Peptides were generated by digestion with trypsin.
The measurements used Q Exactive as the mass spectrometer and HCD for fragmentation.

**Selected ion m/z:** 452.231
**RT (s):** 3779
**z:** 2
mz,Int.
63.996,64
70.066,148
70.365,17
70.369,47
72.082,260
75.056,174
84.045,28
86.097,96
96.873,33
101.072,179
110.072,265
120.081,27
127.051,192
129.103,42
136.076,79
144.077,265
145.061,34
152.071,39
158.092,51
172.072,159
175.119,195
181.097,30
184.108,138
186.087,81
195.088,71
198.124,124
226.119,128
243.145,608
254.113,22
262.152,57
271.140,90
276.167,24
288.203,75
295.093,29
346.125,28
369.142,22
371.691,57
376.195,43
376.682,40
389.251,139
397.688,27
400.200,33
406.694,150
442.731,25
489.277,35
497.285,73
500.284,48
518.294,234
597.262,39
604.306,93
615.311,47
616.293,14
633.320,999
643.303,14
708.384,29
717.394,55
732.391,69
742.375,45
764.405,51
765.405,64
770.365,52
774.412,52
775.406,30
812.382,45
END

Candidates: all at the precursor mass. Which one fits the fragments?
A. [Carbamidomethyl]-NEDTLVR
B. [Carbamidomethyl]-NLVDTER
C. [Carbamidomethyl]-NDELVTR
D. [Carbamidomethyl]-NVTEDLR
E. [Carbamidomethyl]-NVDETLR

Option E, [Carbamidomethyl]-NVDETLR.

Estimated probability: 85%
Assignments:
| m/z | ion |
|---|---|
| 72.082 | imm V |
| 84.045 | imm E-H2O |
| 86.097 | imm L/I |
| 144.077 | a1 |
| 158.092 | y1-NH3 |
| 172.072 | b1 |
| 175.119 | y1 |
| 243.145 | a2 |
| 254.113 | b2-NH3 |
| 271.140 | b2 |
| 288.203 | y2 |
| 346.125 | internal-DET |
| 369.142 | b3-NH3 |
| 389.251 | y3 |
| 500.284 | y4-H2O |
| 518.294 | y4 |
| 615.311 | y5-H2O |
| 616.293 | y5-NH3 |
| 633.320 | y5 |
| 732.391 | y6 |